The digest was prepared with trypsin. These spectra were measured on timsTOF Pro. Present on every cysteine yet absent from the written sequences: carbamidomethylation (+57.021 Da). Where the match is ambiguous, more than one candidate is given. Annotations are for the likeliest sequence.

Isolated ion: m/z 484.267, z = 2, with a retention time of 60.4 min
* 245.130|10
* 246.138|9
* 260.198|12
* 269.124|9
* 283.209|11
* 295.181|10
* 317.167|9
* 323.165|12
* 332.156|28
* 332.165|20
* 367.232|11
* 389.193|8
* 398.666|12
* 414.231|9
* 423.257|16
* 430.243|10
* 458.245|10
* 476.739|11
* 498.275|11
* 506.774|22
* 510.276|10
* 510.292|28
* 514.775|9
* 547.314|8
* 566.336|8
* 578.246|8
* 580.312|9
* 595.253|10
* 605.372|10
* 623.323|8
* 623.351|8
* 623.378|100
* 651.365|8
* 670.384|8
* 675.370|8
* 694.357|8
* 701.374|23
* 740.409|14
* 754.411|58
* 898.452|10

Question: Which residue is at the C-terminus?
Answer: Leucine or isoleucine [L/I].

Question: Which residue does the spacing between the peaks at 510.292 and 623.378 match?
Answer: Observed 113.086, residue mass 113.084, matched to leucine or isoleucine (L/I).

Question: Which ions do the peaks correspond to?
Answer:
260.198,y2 +KL
423.257,y3 +Y
510.292,y4 +S
623.378,y5 +I
754.411,y6 +M
458.245,b5
605.372,y5-H2O
332.165,int. MIS

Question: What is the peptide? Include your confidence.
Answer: GGVMISYKL - 99%

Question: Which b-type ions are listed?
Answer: b5.